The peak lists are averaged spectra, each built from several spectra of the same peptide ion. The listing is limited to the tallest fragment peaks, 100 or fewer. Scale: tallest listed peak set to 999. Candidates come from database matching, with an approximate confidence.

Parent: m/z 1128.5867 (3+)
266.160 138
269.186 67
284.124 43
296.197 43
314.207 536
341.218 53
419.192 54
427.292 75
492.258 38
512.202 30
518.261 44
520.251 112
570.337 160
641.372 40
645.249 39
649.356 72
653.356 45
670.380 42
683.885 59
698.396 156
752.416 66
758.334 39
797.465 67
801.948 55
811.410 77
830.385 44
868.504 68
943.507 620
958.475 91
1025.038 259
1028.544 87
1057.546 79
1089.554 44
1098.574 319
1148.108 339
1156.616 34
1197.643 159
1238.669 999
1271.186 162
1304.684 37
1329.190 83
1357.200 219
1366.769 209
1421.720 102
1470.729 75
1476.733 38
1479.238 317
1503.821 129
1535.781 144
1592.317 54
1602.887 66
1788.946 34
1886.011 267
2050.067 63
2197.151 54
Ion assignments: 266.160 is int HK | 284.124 is int PGE | 296.197 is b3-H2O | 314.207 is b3 | 419.192 is int GDFV | 427.292 is b4 | 520.251 is int PGEVH | 570.337 is y5 | 641.372 is y6 | 653.356 is b6-H2O | 683.885 is y13²⁺ | 698.396 is y7 | 752.416 is y14²⁺ | 797.465 is y8 | 801.948 is y15²⁺ | 868.504 is y9 | 943.507 is y18²⁺ | 1025.038 is y19²⁺ | 1089.554 is b10 | 1098.574 is y20²⁺ | 1148.108 is y21²⁺ | 1197.643 is y22²⁺ | 1238.669 is y12 | 1271.186 is y23²⁺ | 1357.200 is y25²⁺ | 1366.769 is y13 | 1421.720 is y26²⁺ | 1470.729 is y27-NH3²⁺ | 1479.238 is y27²⁺ | 1503.821 is y14 | 1535.781 is y28²⁺ | 1592.317 is y29²⁺ | 1602.887 is y15 | 1788.946 is y17 | 1886.011 is y18
Peptide: TVILN[+0.9840]EGDFVVFYPGEVHKPLC[+57.0215]AVGAPAQVR (firm)
Modifications: deamidation on N5 and carbamidomethylation on C22
Explained intensity: 85%
Bond coverage: 21 of 30
From protein: Toxin-antitoxin biofilm protein TabA (tabA, P0AF96)
Residues: 111-141
Protein's organism: Escherichia coli

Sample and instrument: In terms of species, the sample is from Escherichia coli. Fragmentation: HCD.